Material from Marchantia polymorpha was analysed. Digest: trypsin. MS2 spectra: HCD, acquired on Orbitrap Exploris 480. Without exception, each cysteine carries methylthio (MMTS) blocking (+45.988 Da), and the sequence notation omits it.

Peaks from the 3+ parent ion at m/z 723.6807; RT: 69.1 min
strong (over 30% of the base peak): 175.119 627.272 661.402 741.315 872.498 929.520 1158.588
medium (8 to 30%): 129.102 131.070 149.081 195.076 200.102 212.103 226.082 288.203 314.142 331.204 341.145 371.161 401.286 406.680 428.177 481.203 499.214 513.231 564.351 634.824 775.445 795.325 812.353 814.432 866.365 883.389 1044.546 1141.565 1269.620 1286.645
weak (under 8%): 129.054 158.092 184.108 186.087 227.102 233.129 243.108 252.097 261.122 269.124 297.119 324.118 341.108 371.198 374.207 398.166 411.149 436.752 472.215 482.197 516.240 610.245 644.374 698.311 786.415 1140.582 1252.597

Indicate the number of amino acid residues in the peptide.
It has 20 residues.

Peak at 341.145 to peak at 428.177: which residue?
They sit 87.032 apart, and that matches serine (S) (residue mass 87.032).

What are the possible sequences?
#1 NPESAQNAAQNDGPNPYLLR, probability 99%

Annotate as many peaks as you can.
- y1-NH3, 158.092
- y1, 175.119
- a2, 184.108
- int(NA), 186.087
- b2-NH3, 195.076
- int(AQ), 200.102
- b2, 212.103
- int(PE), 227.102
- int(PY-CO), 233.129
- int(QN), 243.108
- int(PY), 261.122
- int(GPN), 269.124
- y2, 288.203
- b3-NH3, 324.118
- y5++, 331.204
- b3, 341.145
- int(PYL), 374.207
- y3, 401.286
- b4-NH3, 411.149
- b4, 428.177
- y7++, 436.752
- int(PNPY), 472.215
- b5-H2O, 481.203
- b5, 499.214
- int(PESAQ), 513.231
- y4, 564.351
- b6-NH3, 610.245
- b6, 627.272
- y11-H2O++, 634.824
- y5-NH3, 644.374
- y5, 661.402
- b7, 741.315
- y6, 775.445
- b8-NH3, 795.325
- b8, 812.353
- b9-NH3, 866.365
- y7, 872.498
- b9, 883.389
- y8, 929.520
- y9, 1044.546
- y10-H2O, 1140.582
- y10-NH3, 1141.565
- y10, 1158.588
- y11-NH3, 1269.620
- y11, 1286.645

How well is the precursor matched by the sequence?
The calculated m/z is 723.6822, so the error is -2.0 ppm.